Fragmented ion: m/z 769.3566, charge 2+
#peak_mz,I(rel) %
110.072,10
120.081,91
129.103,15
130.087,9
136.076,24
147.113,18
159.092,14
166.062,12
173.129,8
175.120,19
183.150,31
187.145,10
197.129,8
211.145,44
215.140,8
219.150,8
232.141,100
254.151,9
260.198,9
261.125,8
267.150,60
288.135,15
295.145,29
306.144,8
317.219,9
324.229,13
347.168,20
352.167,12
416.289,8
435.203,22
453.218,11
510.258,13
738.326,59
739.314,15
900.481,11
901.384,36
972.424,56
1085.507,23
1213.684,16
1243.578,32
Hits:
1. FFGTIAYPYMN(+0.98)GR (prob. 99%)
Calculated monoisotopic mass: 1536.7071 Da; Precursor mass error: -5.5 ppm; Intensity explained: 71%; Bond coverage: 9 of 12; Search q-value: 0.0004; Measured neutral mass: 1536.699 Da; Order not shown by the fragments: P8-M10
Ion assignments:
ion	m/z
immonium F	120.081
immonium Y	136.076
y1	175.120
internal-TI-CO	187.145
internal-TI-H2O	197.129
internal-TI	215.140
y2	232.141
internal-YP	261.125
a2	267.150
internal-FGT-H2O	288.135
b2	295.145
internal-FGT	306.144
y3	347.168
b3	352.167
b4-H2O	435.203
b4	453.218
y6	738.326
y7	901.384
y8	972.424
y9	1085.507
y11	1243.578

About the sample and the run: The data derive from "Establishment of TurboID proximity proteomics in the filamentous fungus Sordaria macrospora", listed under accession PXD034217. The specimen is from Sordaria macrospora. Cleavage enzyme: trypsin. The instrument was Q Exactive HF. Charge deconvolution was applied to those fragments whose charge was readable.